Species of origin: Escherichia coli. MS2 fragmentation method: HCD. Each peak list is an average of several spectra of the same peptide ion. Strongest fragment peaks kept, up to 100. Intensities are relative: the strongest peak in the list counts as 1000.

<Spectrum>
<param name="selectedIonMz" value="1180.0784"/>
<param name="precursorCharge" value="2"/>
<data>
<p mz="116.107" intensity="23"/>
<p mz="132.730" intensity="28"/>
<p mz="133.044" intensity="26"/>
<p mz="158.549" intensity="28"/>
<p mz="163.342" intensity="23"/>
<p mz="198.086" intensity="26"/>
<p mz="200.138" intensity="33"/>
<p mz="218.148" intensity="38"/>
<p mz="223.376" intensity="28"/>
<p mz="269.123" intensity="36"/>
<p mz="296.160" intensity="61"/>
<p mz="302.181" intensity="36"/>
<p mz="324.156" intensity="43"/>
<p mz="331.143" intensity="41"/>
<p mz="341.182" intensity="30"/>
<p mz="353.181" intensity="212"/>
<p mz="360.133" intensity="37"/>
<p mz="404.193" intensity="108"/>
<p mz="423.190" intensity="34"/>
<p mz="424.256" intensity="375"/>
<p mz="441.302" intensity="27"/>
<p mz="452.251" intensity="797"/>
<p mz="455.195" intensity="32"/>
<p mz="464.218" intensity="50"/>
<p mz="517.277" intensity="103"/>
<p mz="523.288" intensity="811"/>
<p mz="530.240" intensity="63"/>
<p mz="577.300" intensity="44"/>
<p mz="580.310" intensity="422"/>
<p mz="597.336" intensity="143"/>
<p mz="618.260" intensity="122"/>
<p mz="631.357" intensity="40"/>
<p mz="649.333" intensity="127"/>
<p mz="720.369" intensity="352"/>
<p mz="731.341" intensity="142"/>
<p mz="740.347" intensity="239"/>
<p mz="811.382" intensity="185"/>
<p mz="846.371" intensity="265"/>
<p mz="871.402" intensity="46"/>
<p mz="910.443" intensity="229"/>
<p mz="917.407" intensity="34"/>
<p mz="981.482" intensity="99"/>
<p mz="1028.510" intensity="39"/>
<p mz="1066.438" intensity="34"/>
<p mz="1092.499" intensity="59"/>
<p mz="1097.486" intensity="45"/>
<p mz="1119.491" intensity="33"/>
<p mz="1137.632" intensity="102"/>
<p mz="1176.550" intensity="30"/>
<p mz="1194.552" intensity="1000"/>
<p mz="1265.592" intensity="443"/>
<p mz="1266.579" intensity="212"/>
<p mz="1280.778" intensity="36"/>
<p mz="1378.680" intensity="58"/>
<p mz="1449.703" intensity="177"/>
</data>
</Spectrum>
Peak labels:
218.15 → y2
464.22 → y4
577.30 → y5
871.40 → y7
1194.55 → y10
1265.59 → y11
1378.68 → y12
1449.70 → y13
296.16 → b3
353.18 → b4
452.25 → b5
523.29 → b6
580.31 → b7
740.35 → b8
811.38 → b9
910.44 → b10
981.48 → b11
200.14 → y2-H2O
1176.55 → y10-H2O
424.26 → a5
324.16 → PPE internal
331.14 → C[Carbamidomethyl]AV internal
360.13 → AGC[Carbamidomethyl]A internal
455.20 → PPEM internal
618.26 → PPEMY internal
731.34 → PPEMYI internal
133.04 → imm. C(cam)
1266.58 → y11 isotope
Candidate sequences: {"E[Glu->pyro-Glu]LAGVAGC[Carbamidomethyl]AVAIAPPEMYIDMAK": "high, 99%"}
Modifications: cyclisation to pyroglutamate on E1 and carbamidomethylation on C8
Bond coverage: 15 of 22
Protein match: Triosephosphate isomerase (tpiA, P0A858)
Protein's organism: Escherichia coli
Order taken from the database: E1-A3, P14-E16, M17-Y18, D20-M21, A22-K23